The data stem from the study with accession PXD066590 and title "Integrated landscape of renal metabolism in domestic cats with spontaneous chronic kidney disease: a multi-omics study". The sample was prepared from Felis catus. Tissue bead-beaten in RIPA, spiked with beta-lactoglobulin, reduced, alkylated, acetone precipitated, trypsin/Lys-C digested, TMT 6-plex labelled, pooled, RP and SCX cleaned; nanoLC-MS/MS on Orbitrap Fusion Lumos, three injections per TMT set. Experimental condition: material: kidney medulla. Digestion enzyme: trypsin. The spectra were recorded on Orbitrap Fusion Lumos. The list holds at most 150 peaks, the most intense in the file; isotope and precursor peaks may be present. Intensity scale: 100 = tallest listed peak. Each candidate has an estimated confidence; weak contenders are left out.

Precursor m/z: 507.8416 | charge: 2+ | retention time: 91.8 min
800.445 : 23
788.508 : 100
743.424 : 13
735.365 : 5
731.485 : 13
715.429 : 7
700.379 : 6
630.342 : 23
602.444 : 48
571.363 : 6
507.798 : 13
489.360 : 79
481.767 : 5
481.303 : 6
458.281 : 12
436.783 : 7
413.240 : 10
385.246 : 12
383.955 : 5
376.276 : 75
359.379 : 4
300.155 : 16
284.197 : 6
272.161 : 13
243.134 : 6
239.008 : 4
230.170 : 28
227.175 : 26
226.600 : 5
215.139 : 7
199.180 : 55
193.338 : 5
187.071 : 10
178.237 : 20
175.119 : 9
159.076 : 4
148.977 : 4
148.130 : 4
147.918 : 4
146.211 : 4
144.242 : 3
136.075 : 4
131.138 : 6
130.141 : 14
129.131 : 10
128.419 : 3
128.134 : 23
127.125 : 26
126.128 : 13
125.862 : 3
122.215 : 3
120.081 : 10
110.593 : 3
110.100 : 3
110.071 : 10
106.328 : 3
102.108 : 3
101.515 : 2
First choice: IIGELLK(tmt) - 0.65; or LLGELLK(tmt) - 0.30
Observed mass: 1013.669 Da
Fragment ions for the first candidate: 126.13 (tag reporter) | 127.13 (tag reporter) | 128.13 (tag reporter) | 129.13 (tag reporter) | 130.14 (tag reporter) | 131.14 (tag reporter) | 159.08 (GE-CO internal) | 187.07 (GE internal) | 199.18 (a2) | 215.14 (EL-CO internal) | 227.18 (b2) | 230.17 (cleaved tag) | 243.13 (EL internal) | 284.20 (b3) | 300.16 (IGE internal) | 376.28 (y1) | 385.25 (a4) | 413.24 (b4) | 489.36 (y2) | 602.44 (y3) | 731.49 (y4) | 788.51 (y5)